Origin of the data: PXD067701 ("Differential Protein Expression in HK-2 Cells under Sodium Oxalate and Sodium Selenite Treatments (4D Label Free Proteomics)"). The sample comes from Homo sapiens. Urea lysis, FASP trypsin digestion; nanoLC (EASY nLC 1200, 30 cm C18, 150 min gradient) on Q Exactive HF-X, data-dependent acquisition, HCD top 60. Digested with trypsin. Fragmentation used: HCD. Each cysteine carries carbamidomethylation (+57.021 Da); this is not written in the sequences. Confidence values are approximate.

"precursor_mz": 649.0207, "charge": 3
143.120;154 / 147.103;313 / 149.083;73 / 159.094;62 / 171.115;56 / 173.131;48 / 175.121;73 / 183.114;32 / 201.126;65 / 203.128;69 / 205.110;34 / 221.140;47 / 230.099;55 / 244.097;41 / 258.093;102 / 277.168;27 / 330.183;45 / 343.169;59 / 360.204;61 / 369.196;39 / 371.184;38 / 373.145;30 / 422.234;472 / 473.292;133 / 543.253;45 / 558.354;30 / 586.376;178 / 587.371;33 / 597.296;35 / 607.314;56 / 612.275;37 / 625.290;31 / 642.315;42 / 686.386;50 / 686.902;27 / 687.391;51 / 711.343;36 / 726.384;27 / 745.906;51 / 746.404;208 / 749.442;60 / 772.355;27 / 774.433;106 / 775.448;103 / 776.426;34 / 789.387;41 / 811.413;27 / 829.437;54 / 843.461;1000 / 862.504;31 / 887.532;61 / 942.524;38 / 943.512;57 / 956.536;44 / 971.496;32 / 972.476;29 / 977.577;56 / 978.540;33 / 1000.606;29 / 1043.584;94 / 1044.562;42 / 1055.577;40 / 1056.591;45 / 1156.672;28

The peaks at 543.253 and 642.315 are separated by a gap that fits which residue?
The gap amounts to 99.062; the matching residue is valine (V) at residue mass 99.068.

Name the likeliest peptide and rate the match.
GIENEVFLSLPCILNAR (secure, 99%)

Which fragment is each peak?
| m/z | ion |
|---|---|
| 143.120 | a2 |
| 171.115 | b2 |
| 173.131 | int. LS-28 |
| 175.121 | y1 |
| 183.114 | int. LS-18 |
| 201.126 | int. LS |
| 230.099 | int. PC-28 |
| 244.097 | int. EN |
| 258.093 | int. PC |
| 343.169 | int. NEV |
| 360.204 | y3 |
| 422.234 | y7^2+ |
| 473.292 | y4 |
| 543.253 | b5 |
| 586.376 | y5 |
| 625.290 | b6-17 |
| 642.315 | b6 |
| 746.404 | y6 |
| 772.355 | b7-17 |
| 789.387 | b7 |
| 843.461 | y7 |
| 956.536 | y8 |
| 971.496 | b9-18 |
| 972.476 | b9-17 |
| 1043.584 | y9 |
| 1156.672 | y10 |

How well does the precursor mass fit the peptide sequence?
Computed m/z 649.0119, giving +13.6 ppm error.

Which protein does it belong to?
L-lactate dehydrogenase B chain (LDHB, P07195), residues 283 to 299.

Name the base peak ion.
For m/z 843.461, the assignment is y7: the last 7 residues (PCILNAR), charge 1+.

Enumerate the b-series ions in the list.
b2, b5, b6 and b7.